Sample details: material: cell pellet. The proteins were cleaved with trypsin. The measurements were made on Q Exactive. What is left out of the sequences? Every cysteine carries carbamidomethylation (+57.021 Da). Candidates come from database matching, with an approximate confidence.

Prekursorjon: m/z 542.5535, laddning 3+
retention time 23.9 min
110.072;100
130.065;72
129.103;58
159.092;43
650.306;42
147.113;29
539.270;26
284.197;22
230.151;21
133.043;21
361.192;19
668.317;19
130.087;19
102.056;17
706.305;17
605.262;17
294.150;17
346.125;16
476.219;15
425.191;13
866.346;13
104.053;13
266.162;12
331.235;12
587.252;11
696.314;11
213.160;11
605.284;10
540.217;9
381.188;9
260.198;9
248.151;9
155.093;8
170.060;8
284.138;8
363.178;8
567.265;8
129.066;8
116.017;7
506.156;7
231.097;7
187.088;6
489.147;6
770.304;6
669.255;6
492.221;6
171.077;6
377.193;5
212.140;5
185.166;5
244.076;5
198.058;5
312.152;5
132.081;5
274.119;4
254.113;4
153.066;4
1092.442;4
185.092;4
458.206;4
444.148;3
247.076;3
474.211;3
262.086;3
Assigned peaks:
147.113 → y(1)
294.150 → y(2)
425.191 → y(3)
540.217 → y(4)
669.255 → y(5)
770.304 → y(6)
266.162 → b(2)
381.188 → b(3)
567.265 → b(4)
284.138 → b(4)++
696.314 → b(5)
129.103 → y(1)-H2O
130.087 → y(1)-NH3
230.151 → y(2)-CH4SO
361.192 → y(3)-CH4SO
476.219 → y(4)-CH4SO
605.262 → y(5)-CH4SO
706.305 → y(6)-CH4SO
248.151 → b(2)-H2O
363.178 → b(3)-H2O
539.270 → a(4)
668.317 → a(5)
346.125 → TED internal
506.156 → CTED internal
102.056 → immonium E
104.053 → immonium M
110.072 → immonium H
133.043 → immonium C(cam)
159.092 → immonium W
Proposed peptide: HKDWECTEDMM[+15.9949]K
Estimated confidence: 0.95
Also possible: none
PTMs: oxidation on M11 | Chemical formula: C66H100N18O24S3 | Precursor mass error: +4.1 ppm | Backbone bonds with an ion: 10 of 11 | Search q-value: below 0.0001 | Order not shown by the fragments: H1-K2